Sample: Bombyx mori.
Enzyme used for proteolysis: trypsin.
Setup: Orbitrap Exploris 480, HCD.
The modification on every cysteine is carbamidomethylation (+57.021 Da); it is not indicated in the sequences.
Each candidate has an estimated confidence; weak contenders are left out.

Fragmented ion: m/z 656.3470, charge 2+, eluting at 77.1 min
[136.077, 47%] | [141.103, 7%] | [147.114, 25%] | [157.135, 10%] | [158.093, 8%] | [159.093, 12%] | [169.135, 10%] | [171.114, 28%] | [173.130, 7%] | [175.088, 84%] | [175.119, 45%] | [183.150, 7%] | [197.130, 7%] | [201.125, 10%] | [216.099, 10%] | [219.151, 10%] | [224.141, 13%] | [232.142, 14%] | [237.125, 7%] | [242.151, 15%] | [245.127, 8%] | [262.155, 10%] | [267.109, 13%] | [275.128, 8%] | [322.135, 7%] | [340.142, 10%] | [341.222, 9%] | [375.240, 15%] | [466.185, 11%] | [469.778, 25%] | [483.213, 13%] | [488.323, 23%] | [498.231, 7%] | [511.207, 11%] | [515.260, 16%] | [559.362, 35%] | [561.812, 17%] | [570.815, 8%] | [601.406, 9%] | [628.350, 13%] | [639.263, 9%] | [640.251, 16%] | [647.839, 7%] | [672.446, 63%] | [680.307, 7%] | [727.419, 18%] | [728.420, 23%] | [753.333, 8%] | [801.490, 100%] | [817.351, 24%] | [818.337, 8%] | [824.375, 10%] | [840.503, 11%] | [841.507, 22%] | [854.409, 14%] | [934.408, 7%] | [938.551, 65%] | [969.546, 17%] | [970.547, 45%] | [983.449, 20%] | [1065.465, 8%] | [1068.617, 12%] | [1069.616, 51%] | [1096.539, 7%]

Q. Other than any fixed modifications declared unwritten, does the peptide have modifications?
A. Yes: oxidation on W3.

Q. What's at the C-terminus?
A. Arginine (R).

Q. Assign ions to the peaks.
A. 158.093 = y_1-NH3+, 159.093 = Imm-W, 175.119 = y_1+, 245.127 = y_2-NH3+, 262.155 = y_2+, 375.240 = y_3+, 469.778 = y_8++, 483.213 = a_4+, 488.323 = y_4+, 511.207 = b_4+, 559.362 = y_5+, 561.812 = y_9-H2O++, 570.815 = y_9++, 640.251 = b_5+, 647.839 = parent-NH3++, 672.446 = y_6+, 753.333 = b_6+, 801.490 = y_7+, 824.375 = b_7+, 938.551 = y_8+

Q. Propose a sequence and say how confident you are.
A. GNW(ox)HELAILSR [0.90]

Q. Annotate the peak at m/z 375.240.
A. mz=375.240; ion=y_3+; description=the last 3 residues (LSR), charge 1+

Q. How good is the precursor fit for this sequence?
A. The error is +4.8 ppm, given a calculated m/z of 656.3438.